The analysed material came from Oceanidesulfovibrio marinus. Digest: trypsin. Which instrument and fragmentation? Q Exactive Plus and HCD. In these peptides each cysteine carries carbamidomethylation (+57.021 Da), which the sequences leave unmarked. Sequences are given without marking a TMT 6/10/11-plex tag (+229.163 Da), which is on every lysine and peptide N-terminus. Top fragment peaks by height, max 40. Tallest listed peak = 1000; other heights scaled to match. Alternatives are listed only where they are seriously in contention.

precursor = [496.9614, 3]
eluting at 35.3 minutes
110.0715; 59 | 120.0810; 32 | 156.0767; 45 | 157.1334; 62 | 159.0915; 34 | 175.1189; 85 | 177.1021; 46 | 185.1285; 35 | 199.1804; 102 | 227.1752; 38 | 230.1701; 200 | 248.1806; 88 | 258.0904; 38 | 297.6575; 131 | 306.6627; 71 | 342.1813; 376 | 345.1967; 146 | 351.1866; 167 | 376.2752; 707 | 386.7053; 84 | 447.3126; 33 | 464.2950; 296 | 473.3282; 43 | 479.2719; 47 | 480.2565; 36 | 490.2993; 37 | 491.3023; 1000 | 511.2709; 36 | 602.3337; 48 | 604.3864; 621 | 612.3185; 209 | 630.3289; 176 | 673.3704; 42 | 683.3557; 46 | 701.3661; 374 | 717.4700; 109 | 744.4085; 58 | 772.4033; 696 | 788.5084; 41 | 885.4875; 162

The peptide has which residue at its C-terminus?
Lysine, symbol K.

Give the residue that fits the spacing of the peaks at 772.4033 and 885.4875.
For a gap of 113.0842, the match is leucine or isoleucine (L/I), with residue mass 113.0841.

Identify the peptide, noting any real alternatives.
1. DPSTAALLDK (confidence 0.99)

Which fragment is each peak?
- 157.13: internal-AL-CO
- 185.13: internal-AL
- 199.18: internal-LL-CO
- 227.18: internal-LL
- 230.17: cleaved tag
- 345.20: b1
- 376.28: y1
- 491.30: y2
- 511.27: b3-H2O
- 602.33: a4
- 604.39: y3
- 612.32: b4-H2O
- 630.33: b4
- 673.37: a5
- 683.36: b5-H2O
- 701.37: b5
- 717.47: y4
- 744.41: a6
- 772.40: b6
- 788.51: y5
- 885.49: b7

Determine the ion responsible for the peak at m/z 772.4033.
Ion b6 is the peak at m/z 772.4033: the first 6 residues (DPSTAA), charge 1+.

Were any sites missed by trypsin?
None were missed.

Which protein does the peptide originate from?
TRAP transporter substrate-binding protein (E8L03_18850, A0ABX6NJM5), residues 312 to 321 (not unique: other genes encoding it, 1).

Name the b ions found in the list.
b1, b4, b5, b6 and b7.